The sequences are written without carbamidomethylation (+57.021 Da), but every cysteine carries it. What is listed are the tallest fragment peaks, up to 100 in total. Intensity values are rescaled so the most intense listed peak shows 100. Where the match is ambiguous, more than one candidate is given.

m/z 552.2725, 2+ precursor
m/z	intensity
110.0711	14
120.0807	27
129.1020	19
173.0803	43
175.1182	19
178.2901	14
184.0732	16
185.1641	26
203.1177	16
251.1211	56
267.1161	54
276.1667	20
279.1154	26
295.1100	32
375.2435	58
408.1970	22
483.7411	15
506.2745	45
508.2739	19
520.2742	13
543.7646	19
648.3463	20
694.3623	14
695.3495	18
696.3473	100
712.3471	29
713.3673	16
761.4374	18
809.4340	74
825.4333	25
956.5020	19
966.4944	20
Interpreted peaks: 175.1182 is y1, 276.1667 is y2, 506.2745 is y4, 696.3473 is y5, 809.4340 is y6, 956.5020 is y7, 295.1100 is b2, 408.1970 is b3, 267.1161 is a2, 520.2742 is precursor-CH4SO++, 543.7646 is precursor-NH3++, 120.0807 is immonium F
Proposed sequence: M(ox)FLW(kyn)MVTR
Confidence: 0.90
Modifications: oxidation on M1 and oxidation to kynurenine on W4
Elemental formula: C50H78N12O12S2
Calculated mass: 1102.5304 Da
Precursor mass error: +0.1 ppm
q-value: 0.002
Precursor neutral mass: 1102.530 Da
Residues the ladder does not order: M5-V6

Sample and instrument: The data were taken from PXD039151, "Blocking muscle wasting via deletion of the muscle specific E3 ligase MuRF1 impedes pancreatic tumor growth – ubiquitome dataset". The sample was prepared from Mus musculus. The digestion used trypsin. Acquisition details: instrument Orbitrap Fusion Lumos, fragmentation HCD.